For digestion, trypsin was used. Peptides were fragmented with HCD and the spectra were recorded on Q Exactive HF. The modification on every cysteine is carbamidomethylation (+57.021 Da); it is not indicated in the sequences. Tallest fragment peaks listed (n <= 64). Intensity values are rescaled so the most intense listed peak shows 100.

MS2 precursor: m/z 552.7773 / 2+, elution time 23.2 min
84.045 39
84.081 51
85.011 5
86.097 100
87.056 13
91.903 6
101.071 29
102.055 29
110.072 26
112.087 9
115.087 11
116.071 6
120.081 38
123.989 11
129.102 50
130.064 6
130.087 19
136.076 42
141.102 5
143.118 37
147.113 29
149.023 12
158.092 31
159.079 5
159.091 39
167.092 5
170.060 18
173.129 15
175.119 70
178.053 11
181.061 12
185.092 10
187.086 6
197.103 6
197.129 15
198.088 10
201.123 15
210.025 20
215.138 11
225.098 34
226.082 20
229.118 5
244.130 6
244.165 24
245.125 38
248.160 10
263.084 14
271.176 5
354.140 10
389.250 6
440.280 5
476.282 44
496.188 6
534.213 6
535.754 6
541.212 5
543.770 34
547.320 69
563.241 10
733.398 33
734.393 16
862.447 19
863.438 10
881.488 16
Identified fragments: 175.119 y1+ +R | 389.250 y3+ +TL | 476.282 y4+ +S | 547.320 y5+ +A | 733.398 y6+ +W | 862.447 y7+ +E | 158.092 y1-NH3+ | 271.176 y2-NH3+ | 225.098 b2-H2O+ | 226.082 b2-NH3+ | 354.140 b3-H2O+ | 101.071 a1+ | 543.770 parent-H2O++ | 197.129 internal-TL-H2O | 215.138 internal-TL | 84.045 E-H2O immonium | 86.097 L/I immonium | 87.056 N immonium | 102.055 E immonium | 112.087 R-NH3 immonium | 159.091 W immonium
Proposed peptides:
- QNEWASTLR | confident, 99%
Mods: none
Precursor error: +3.7 ppm
Explained intensity: 50%
Backbone bonds with an ion: 6 of 8
Precursor neutral mass: 1103.540 Da